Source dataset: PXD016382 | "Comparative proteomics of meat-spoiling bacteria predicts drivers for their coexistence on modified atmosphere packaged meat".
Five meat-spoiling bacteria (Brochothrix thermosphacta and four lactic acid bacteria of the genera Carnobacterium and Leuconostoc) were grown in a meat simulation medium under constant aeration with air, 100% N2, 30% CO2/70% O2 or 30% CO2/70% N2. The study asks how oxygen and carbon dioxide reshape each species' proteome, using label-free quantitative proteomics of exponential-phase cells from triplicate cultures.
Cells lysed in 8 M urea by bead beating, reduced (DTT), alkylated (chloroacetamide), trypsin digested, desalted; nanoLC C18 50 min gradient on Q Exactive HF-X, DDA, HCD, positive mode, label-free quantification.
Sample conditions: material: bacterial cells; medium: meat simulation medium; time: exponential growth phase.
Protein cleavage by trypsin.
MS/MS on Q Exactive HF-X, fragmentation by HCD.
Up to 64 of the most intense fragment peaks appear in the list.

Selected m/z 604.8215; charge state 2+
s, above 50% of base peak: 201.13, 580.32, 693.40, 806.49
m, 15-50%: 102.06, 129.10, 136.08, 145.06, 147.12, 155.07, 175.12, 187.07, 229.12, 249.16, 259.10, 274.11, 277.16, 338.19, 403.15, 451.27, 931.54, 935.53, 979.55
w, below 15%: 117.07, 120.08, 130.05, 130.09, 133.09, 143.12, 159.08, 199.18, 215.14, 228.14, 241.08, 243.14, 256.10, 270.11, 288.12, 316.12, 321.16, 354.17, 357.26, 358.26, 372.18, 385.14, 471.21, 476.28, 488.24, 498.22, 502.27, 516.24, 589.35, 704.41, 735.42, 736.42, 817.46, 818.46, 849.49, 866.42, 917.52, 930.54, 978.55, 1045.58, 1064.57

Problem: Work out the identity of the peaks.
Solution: y1 +R 175.12, y2 +Y 338.19, y3 +I 451.27, y4 +E 580.32, y5 +L 693.40, y6 +L 806.49, y7 +E 935.53, y8 +E 1064.57, b2 +SG 145.06, b3 +E 274.11, b4 +E 403.15, b5 +L 516.24, y2-NH3 321.16, y7-H2O 917.52, b3-H2O 256.10, b4-H2O 385.14, b5-H2O 498.22, a2 117.07, a5 488.24, internal GE-CO 159.08, internal GE 187.07, internal EL-CO 215.14, internal EE-H2O 241.08, internal EL 243.14, internal IY-CO 249.16, internal EE 259.10, internal IY 277.16, internal GEE 316.12, internal EEL-H2O 354.17, internal EEL 372.18, Imm-E 102.06, Imm-Y 136.08

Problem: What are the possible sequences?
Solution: SGEELLEIYR
Estimated probability: 0.99
Other candidates: none found